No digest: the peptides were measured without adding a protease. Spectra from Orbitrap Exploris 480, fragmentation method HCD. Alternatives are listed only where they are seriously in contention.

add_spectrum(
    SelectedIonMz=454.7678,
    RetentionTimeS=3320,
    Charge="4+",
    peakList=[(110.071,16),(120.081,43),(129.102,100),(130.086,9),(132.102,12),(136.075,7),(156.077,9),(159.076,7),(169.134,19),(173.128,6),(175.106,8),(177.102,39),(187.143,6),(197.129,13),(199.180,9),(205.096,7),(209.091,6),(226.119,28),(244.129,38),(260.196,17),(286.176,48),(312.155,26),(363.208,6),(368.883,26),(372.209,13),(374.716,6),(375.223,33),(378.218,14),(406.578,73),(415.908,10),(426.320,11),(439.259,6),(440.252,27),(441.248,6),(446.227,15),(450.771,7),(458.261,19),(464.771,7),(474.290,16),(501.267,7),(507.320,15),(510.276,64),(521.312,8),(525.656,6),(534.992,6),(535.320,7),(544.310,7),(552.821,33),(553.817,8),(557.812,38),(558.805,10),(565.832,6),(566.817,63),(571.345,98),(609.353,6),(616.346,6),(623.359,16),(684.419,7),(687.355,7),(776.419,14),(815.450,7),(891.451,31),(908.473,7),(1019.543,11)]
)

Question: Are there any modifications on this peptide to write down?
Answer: None.

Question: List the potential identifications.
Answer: GFKRMGVDKIIPVDKL
ID confidence: firm

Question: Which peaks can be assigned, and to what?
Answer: 120.081: F immonium | 132.102: y(1)+ | 169.134: int(PV-CO) | 177.102: a(2)+ | 197.129: int(PV) | 205.096: b(2)+ | 244.129: int(DK) | 260.196: y(2)+ | 286.176: y(5)++ | 312.155: int(PVD) | 375.223: y(3)+ | 378.218: b(10)+++ | 415.908: b(11)+++ | 440.252: int(PVDK) | 446.227: b(8)++ | 474.290: y(4)+ | 501.267: b(9)-H2O++ | 510.276: b(9)++ | 557.812: b(10)-H2O++ | 566.817: b(10)++ | 571.345: y(5)+ | 623.359: b(11)++ | 684.419: y(6)+ | 776.419: b(7)+ | 891.451: b(8)+ | 1019.543: b(9)+